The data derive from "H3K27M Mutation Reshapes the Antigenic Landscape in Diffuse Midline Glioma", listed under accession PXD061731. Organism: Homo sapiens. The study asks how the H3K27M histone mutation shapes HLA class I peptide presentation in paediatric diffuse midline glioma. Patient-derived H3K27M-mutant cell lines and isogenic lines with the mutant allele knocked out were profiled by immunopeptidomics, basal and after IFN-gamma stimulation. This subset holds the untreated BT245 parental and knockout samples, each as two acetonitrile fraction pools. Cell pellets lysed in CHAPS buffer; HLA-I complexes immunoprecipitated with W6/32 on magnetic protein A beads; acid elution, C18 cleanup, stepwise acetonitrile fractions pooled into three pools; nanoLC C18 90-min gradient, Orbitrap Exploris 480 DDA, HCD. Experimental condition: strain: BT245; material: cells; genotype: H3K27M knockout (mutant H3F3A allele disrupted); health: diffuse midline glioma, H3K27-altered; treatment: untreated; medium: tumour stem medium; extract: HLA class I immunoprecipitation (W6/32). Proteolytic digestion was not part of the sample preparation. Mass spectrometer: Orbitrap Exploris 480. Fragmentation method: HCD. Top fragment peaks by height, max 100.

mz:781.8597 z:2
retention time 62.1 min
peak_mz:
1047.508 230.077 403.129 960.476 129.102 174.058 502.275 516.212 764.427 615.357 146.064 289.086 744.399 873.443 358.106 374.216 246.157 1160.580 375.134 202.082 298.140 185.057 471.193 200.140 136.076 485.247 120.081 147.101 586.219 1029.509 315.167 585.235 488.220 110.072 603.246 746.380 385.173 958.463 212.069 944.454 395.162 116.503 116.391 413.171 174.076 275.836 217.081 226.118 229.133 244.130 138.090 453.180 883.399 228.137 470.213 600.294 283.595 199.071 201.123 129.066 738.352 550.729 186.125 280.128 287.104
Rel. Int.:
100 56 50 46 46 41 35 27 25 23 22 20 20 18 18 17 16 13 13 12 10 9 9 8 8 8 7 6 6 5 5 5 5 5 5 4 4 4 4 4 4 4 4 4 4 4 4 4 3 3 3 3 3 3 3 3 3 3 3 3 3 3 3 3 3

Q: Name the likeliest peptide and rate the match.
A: (+42.01)-MDNLSSEEIQQRA, 0.99

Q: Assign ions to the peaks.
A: a1 at 146.06; b1 at 174.06; int(SE-H2O) at 199.07; int(NL-CO) at 200.14; int(LS) at 201.12; int(DN-CO) at 202.08; int(SE) at 217.08; int(NL) at 228.14; y2-NH3 at 229.13; int(DN) at 230.08; y2 at 246.16; b2 at 289.09; int(NLS) at 315.17; y3 at 374.22; a3 at 375.13; b3 at 403.13; y4-NH3 at 485.25; a4 at 488.22; y4 at 502.28; b4 at 516.21; b5-H2O at 585.24; b5-NH3 at 586.22; b5 at 603.25; y5 at 615.36; y6 at 744.40; y7 at 873.44; y8 at 960.48; y9 at 1047.51

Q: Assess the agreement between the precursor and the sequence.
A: The error is +0.4 ppm relative to the theoretical m/z of 781.8594.